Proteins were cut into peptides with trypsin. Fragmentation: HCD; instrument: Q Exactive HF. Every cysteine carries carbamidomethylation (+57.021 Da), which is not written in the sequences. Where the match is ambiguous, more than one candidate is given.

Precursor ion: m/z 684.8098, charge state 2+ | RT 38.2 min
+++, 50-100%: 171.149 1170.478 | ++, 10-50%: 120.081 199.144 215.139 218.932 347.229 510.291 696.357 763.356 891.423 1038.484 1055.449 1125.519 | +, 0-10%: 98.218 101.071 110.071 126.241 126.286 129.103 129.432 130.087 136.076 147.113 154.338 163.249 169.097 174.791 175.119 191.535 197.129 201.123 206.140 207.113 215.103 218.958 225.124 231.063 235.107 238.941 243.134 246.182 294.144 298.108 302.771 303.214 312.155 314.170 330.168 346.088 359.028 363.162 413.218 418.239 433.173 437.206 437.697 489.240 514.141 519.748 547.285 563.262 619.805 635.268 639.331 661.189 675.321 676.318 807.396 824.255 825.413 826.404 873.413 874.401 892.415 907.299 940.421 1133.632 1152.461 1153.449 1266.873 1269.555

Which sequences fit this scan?
VVDDDEGEYTVK
Est. probability: 0.99

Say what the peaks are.
a(2) = 171.149, y(10) = 1170.478, b(2) = 199.144, y(6) = 696.357, y(9) = 1055.449, y(4) = 510.291, y(3) = 347.229, y(8) = 940.421, y(7) = 825.413, y(11) = 1269.555, y(10)-H2O = 1152.461, y(1) = 147.113, y(1)-H2O = 129.103, y(11)++ = 635.268, internal-VD = 215.103, y(1)-NH3 = 130.087, internal-DDD = 346.088, y(2) = 246.182, y(7)-H2O = 807.396, internal-TV = 201.123, y(5) = 639.331, y(10)-NH3 = 1153.449, b(3) = 314.170, internal-DD = 231.063, immonium Y = 136.076
Apparently also in the isolation window: ELSFQSEEDRK [z=2] - b(2) = 243.134, y(2) = 303.214, b(3) = 330.168, y(3) = 418.239, y(4) = 547.285, y(6) = 763.356, y(8) = 1038.484, y(9) = 1125.519